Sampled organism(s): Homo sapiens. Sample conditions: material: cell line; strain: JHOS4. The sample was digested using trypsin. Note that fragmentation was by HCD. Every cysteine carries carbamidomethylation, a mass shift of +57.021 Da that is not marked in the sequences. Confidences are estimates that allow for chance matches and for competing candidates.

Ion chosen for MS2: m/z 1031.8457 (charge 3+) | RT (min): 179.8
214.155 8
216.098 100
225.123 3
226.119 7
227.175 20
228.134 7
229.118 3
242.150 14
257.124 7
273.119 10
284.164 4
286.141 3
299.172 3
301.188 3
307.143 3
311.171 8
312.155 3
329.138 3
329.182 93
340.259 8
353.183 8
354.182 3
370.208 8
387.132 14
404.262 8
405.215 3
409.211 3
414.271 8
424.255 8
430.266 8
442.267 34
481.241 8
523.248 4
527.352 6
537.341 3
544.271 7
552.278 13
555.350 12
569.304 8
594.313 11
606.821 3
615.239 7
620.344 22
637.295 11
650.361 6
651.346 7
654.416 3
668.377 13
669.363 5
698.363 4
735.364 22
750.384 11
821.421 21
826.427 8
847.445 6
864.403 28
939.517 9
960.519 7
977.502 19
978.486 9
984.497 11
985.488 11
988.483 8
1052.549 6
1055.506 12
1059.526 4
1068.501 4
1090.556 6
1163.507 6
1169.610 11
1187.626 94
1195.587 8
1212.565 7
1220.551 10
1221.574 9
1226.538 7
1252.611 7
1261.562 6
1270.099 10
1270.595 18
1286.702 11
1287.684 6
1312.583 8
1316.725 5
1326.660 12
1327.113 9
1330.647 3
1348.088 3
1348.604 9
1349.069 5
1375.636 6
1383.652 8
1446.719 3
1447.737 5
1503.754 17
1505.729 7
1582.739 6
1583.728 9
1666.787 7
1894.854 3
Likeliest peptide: SQLLLVNSTQDNNYGCVPLLEDSETRK (0.99)
PTMs: only the fixed ones
Molecular formula: C130H213N37O48S
Bonds covered: 16 of 26
Protein match: TRAF family member-associated NF-kappa-B activator (TANK, Q92844)
Location: 60-86
Taxon: Homo sapiens
Observed mass: 3092.515 Da
Residues whose order the peaks leave open: S1-Q2, N7-N13, S23-E24, T25-K27
Identified fragments: 214.155 = internal-QL-28 | 216.098 = b2 | 227.175 = internal-LL | 242.150 = internal-QL | 301.188 = a3 | 311.171 = b3-18 | 312.155 = b3-17 | 329.182 = b3 | 340.259 = internal-LLL | 404.262 = y3 | 414.271 = a4 | 424.255 = b4-18 | 442.267 = b4 | 527.352 = a5 | 537.341 = b5-18 | 555.350 = b5 | 594.313 = y10^2 | 620.344 = y5 | 654.416 = b6 | 735.364 = y6 | 864.403 = y7 | 939.517 = b9-17 | 977.502 = y8 | 1090.556 = y9 | 1169.610 = y10-18 | 1187.626 = y10 | 1220.551 = y21^2 | 1261.562 = y22-17^2 | 1270.099 = y22^2 | 1270.595 = y22^2 13C | 1286.702 = y11 | 1446.719 = y12 | 1503.754 = y13 | 1666.787 = y14